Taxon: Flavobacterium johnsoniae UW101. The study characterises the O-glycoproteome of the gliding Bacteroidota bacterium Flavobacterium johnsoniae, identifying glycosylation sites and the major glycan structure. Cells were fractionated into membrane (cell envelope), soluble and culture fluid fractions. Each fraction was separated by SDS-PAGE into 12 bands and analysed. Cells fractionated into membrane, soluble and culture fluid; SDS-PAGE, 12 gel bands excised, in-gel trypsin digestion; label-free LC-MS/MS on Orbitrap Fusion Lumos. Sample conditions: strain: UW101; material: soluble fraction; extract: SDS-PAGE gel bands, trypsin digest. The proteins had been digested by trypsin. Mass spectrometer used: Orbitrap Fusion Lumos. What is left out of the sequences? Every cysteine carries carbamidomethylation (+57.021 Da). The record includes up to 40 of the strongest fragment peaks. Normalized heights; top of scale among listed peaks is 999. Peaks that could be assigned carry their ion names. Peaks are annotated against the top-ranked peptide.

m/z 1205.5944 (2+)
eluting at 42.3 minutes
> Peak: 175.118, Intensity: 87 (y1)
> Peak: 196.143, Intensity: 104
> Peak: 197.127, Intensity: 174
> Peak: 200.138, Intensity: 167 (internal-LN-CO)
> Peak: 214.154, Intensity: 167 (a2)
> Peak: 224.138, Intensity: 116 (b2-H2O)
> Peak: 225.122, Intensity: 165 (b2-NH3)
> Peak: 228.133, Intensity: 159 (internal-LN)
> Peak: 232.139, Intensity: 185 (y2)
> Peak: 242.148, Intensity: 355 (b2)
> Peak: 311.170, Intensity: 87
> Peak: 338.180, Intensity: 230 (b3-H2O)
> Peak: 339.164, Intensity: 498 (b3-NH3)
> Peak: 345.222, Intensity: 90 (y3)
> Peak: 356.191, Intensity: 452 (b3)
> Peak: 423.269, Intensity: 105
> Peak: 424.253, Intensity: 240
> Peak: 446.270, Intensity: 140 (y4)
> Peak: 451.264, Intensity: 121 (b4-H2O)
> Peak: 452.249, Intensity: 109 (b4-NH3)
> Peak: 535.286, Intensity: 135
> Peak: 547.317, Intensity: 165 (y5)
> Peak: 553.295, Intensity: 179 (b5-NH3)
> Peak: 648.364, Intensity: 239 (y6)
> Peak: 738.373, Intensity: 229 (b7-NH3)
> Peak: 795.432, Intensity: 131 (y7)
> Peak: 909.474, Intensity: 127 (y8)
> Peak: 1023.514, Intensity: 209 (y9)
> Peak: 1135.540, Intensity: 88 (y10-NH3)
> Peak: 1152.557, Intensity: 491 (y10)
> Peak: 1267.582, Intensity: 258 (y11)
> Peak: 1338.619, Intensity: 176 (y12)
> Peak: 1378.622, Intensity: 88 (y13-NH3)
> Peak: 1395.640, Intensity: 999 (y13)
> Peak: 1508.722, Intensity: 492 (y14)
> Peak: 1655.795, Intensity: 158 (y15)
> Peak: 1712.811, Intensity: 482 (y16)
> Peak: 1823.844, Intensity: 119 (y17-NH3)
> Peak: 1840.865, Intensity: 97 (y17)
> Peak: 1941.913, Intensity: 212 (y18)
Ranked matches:
* QLNITQGFLGADENNFTTTLGR	99%
Modified residues: none | Calculated mass: 2409.1925 Da | Cleavages seen: 20 of 21 | From protein: Aspartokinase (Fjoh_0535, A5FMJ7) | Observed mass: 2409.174 Da